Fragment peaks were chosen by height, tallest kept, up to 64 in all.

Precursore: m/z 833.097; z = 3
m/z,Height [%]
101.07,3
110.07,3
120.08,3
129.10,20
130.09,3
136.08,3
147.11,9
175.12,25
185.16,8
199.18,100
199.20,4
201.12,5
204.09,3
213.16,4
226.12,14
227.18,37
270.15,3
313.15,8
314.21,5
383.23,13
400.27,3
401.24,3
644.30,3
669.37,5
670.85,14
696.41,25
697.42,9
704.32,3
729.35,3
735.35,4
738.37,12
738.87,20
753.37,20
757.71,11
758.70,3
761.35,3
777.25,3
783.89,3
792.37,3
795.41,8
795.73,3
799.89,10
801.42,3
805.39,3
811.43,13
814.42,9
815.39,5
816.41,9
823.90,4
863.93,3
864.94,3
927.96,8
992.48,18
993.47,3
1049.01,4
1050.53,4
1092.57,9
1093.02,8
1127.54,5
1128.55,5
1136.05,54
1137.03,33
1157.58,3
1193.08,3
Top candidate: IISSIEQKEESRGNDDHVTAIR
Match confidence: 99%
Lower-ranked matches: -
Calculated mass: 2496.2568 Da; Intensity explained: 53%; Bond coverage: 12 of 21; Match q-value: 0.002; Order not shown by the fragments: S11-D15, H17-I21
Explained peaks: y1 (175.12); y6 (696.41); y7 (811.43); y12^2+ (670.85); y13^2+ (735.35); y14^2+ (799.89); y15^2+ (863.93); y16^2+ (927.96); y17^2+ (992.48); y18^2+ (1049.01); y20^2+ (1136.05); b2 (227.18); b3 (314.21); b4 (401.24); y20-17^2+ (1127.54); b4-18 (383.23); a2 (199.18); IS internal (201.12); immonium Q (101.07); immonium H (110.07)

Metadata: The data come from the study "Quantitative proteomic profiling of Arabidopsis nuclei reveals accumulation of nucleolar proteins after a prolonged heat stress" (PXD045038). The sample was taken from Arabidopsis thaliana. The study asks how heat stress changes the nuclear proteome of Arabidopsis seedlings. Nuclei were isolated from 15-day-old Col-0 seedlings at 22 °C, after 37 °C for 4 h or 24 h, and after 24 h recovery at 22 °C, with three biological replicates each, and analysed by label-free quantification. Experimental condition: strain: Col-0; material: seedling nuclei; time: 15-day-old seedlings; medium: MS medium with 1% sucrose; extract: nuclear protein extract. enzyme=trypsin. Instrument: Q Exactive Plus.